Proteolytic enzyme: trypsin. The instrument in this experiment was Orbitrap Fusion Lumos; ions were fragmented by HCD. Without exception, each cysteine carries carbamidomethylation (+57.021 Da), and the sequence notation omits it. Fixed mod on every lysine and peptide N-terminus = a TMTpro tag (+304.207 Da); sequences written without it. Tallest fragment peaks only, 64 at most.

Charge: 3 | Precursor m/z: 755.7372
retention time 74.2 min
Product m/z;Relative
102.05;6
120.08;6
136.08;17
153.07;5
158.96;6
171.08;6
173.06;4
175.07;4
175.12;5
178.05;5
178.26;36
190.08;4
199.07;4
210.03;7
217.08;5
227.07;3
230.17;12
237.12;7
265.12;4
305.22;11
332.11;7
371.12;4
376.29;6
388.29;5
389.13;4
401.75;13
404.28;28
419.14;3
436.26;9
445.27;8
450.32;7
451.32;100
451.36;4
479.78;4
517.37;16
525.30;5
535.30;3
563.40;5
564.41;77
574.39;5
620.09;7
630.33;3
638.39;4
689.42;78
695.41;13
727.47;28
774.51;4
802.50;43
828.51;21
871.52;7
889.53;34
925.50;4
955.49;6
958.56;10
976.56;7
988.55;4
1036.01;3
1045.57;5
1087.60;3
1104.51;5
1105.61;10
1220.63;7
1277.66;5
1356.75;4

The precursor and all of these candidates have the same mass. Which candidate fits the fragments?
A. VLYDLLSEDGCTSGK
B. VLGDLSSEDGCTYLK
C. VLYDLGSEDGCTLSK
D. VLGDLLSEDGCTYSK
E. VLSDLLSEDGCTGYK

Answer: B

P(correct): 0.99
Assignments:
* 102.05 = immonium E
* 136.08 = immonium Y
* 173.06 = int(GD)
* 175.07 = int(SS)
* 199.07 = int(SE-H2O)
* 217.08 = int(SE)
* 237.12 = int(TY-CO)
* 265.12 = int(TY)
* 305.22 = cleaved tag
* 332.11 = int(SED)
* 376.29 = a(1)
* 389.13 = int(SEDG)
* 404.28 = b(1)
* 419.14 = int(SSED)
* 451.32 = y(1)
* 517.37 = b(2)
* 564.41 = y(2)
* 574.39 = b(3)
* 689.42 = b(4)
* 727.47 = y(3)
* 774.51 = a(5)
* 802.50 = b(5)
* 828.51 = y(4)
* 871.52 = b(6)-H2O
* 889.53 = b(6)
* 958.56 = b(7)-H2O
* 976.56 = b(7)
* 988.55 = y(5)
* 1045.57 = y(6)
* 1087.60 = b(8)-H2O
* 1105.61 = b(8)
* 1220.63 = b(9)
* 1277.66 = b(10)